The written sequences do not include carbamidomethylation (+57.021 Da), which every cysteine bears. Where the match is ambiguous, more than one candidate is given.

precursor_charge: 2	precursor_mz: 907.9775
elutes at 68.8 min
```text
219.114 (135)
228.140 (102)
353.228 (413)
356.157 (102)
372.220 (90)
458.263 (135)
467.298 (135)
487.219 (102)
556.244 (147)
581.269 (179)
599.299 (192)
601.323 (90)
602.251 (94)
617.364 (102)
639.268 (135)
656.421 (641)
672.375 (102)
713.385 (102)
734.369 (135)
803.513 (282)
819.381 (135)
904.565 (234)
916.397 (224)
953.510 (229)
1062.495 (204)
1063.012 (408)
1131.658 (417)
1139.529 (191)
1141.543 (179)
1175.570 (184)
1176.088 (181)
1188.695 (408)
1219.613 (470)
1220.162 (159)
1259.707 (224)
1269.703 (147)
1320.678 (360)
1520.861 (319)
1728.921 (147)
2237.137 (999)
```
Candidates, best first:
1) YMGGFAGNITFPSVILK: 90%
Formula: C86H131N19O22S
Calculated monoisotopic mass: 1813.9437 Da
Precursor mass error: -1.8 ppm
Matched intensity: 25%
Bonds covered: 6 of 16
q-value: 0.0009
Measured neutral mass: 1813.940 Da
Peak annotations: y6 656.421, y7 803.513, y8 904.565, y10 1131.658, y11 1188.695, y15 1520.861

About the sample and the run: The sample was prepared from Mus musculus. The peptides come from proteins digested with trypsin. The instrument in this experiment was TripleTOF 5600.